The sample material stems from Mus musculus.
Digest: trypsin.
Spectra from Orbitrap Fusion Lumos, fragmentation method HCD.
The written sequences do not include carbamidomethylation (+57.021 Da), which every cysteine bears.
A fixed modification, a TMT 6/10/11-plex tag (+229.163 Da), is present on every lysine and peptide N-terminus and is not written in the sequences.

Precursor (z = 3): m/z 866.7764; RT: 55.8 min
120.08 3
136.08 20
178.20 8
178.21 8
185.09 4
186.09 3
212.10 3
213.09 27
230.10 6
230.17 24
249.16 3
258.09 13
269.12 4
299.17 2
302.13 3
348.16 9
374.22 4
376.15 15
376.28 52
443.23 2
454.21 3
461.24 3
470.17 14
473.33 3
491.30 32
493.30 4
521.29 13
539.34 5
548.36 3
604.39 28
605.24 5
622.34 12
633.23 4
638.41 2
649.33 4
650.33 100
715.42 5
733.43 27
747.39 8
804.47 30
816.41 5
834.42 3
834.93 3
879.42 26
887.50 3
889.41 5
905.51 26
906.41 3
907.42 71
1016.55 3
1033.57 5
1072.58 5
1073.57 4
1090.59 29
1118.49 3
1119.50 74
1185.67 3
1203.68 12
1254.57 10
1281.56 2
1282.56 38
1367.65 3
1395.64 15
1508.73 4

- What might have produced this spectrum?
  1. GSFEPCPDYILGQTAEIDK	99%

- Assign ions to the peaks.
  y1 +K	376.28
y2 +D	491.30
y3 +I	604.39
y4 +E	733.43
y5 +A	804.47
y6 +T	905.51
y7 +Q	1033.57
y8 +G	1090.59
y9 +L	1203.68
b2 +GS	374.22
b3 +F	521.29
b4 +E	650.33
b5 +P	747.39
b6 +C	907.42
b8 +PD	1119.50
b9 +Y	1282.56
b10 +I	1395.64
b11 +L	1508.73
y4-18	715.42
y6-18	887.50
y7-17	1016.55
y8-18	1072.58
y8-17	1073.57
y9-18	1185.67
b6-18	889.41
a3	493.30
a4	622.34
a6	879.42
a9	1254.57
a10	1367.65
PD-28 internal	185.09
GQ internal	186.09
PD internal	213.09
PC-28 internal	230.10
PC internal	258.09
LGQ internal	299.17
TAE internal	302.13
PDY internal	376.15
PCPD internal	470.17
PCPDY internal	633.23
imm(F)	120.08
imm(Y)	136.08
intact tag	230.17

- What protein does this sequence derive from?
  Leucine-rich repeat flightless-interacting protein 1 (Lrrfip1, Q3UZ39), residues 376 to 394.

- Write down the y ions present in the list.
  y1, y2, y3, y4, y5, y6, y7, y8 and y9.

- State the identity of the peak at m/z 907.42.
  m/z 907.42 is labelled b6, which refers to the first 6 residues (GSFEPC), charge 1+.

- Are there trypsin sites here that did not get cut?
  The peptide contains none.